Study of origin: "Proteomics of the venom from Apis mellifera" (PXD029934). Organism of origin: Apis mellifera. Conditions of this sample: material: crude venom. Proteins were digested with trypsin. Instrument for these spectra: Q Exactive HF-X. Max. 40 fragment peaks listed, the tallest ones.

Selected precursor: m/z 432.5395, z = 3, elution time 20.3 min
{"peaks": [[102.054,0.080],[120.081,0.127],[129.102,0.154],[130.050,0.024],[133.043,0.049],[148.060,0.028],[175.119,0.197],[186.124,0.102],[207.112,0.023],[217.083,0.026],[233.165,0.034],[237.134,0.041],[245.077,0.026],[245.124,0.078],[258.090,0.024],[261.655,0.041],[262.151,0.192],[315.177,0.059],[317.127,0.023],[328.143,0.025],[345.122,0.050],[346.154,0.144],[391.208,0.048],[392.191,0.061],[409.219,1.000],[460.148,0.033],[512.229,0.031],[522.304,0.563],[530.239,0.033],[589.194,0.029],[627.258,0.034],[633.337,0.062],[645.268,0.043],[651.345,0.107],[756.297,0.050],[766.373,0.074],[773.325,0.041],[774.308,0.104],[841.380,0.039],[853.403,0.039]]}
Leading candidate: GKC(cam)PSN(deam)EIFSR
Estimated confidence: almost certain, 98%
Mods: carbamidomethylation on C3 and deamidation on N6
Elemental formula: C54H86N16O19S
Calculated mass: 1294.5976 Da
Mass error: -0.7 ppm
Explained intensity: 87%
Bonds covered: 9 of 10
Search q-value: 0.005
Protein's organism: Apis mellifera
Residues the ladder does not order: G1-K2
Fragment annotation:
- y(3), 409.219
- y(4), 522.304
- y(1), 175.119
- y(2), 262.151
- b(3), 346.154
- immonium F, 120.081
- y(5), 651.345
- b(7), 774.308
- b(2), 186.124
- immonium E, 102.054
- y(2)-NH3, 245.124
- y(6), 766.373
- y(5)-H2O, 633.337
- y(3)-NH3, 392.191
- int. C(cam)PS, 345.122
- b(7)-H2O, 756.297
- immonium C(cam), 133.043
- y(3)-H2O, 391.208
- b(6), 645.268
- y(4)++, 261.655
- y(7), 853.403
- b(6)-H2O, 627.258
- int. C(cam)PSN(deam), 460.148
- b(5), 530.239
- b(5)-H2O, 512.229
- int. N(deam)E-CO, 217.083
- int. N(deam)E, 245.077
- b(3)-H2O, 328.143
- int. C(cam)P, 258.090